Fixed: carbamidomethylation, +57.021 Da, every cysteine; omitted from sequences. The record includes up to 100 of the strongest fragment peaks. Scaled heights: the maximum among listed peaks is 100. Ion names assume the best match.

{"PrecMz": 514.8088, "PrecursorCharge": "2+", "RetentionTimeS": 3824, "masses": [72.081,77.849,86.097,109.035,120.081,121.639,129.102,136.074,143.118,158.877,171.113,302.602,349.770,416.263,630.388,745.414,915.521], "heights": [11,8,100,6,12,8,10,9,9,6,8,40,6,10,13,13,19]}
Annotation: 416.263 (y3 +LQR); 630.388 (y5 +TI); 745.414 (y6 +D); 915.521 (y8 +GL); 171.113 (b2 +IG); 143.118 (a2); 86.097 (imm. L/I)
Possible peptides: {"IGLDTILQR": "confident"}
Mods: none; Chemical formula: C45H81N13O14; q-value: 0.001; Protein: NAD-specific glutamate dehydrogenase (ASPBRDRAFT_51188, A0A1L9UUL6); Species: Aspergillus brasiliensis; Precursor neutral mass: 1027.603 Da; Order not fixed by the main ion series: T5-I6, L7-R9

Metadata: Sampled organism(s): Aspergillus brasiliensis CBS 101740. Conditions of this sample: strain: CBS 101740; material: conidia; treatment: untreated control; dose: 0 J/cm2. Proteins were digested with trypsin. Run on Q Exactive HF.